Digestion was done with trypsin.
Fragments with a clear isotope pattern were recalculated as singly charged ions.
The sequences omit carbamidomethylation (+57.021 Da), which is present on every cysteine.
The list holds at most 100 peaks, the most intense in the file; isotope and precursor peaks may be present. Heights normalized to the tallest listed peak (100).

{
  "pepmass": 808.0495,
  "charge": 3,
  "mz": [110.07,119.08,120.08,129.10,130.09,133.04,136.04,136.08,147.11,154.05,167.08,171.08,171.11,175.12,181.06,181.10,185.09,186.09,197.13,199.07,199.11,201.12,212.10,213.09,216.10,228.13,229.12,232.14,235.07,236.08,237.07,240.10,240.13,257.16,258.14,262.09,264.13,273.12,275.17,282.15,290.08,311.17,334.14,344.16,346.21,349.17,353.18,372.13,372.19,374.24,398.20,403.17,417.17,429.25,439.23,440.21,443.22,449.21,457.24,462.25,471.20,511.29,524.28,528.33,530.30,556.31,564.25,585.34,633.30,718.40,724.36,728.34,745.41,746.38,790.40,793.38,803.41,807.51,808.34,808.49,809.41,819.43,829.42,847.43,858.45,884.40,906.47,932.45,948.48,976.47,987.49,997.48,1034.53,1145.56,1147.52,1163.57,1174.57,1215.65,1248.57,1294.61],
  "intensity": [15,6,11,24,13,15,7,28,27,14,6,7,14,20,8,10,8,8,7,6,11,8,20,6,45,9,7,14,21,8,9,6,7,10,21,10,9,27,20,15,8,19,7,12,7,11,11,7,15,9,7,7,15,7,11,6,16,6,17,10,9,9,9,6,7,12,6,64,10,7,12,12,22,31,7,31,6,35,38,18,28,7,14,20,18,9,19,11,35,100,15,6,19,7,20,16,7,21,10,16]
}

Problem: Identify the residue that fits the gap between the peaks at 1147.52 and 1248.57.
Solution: The spacing of 101.05 matches threonine (T), whose residue mass is 101.05.

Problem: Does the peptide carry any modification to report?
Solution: Modifications to report: none.

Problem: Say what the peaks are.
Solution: 147.11 y1 +K, 275.17 y2 +Q, 374.24 y3 +V, 585.34 y5 +PN, 858.45 y7 +LC, 987.49 y8 +E, 1147.52 y9 +C, 1248.57 y10 +T, 449.21 b3 +YRE, 633.30 b5 +PS, 746.38 b6 +L, 847.43 b7 +T, 976.47 b8 +E, 1174.57 b10 +PT, 129.10 y1-18, 130.09 y1-17, 257.16 y2-18, 258.14 y2-17, 728.34 y6-17, 829.42 b7-18, 819.43 a7, 948.48 a8, 311.17 int. PNV, 372.13 int. CPN, 403.17 int. CEL, 439.23 int. PNVQ, 133.04 C(cam) immonium, 136.08 Y immonium

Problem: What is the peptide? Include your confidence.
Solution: YREPSLTEPTTCELCPNVQK [99%]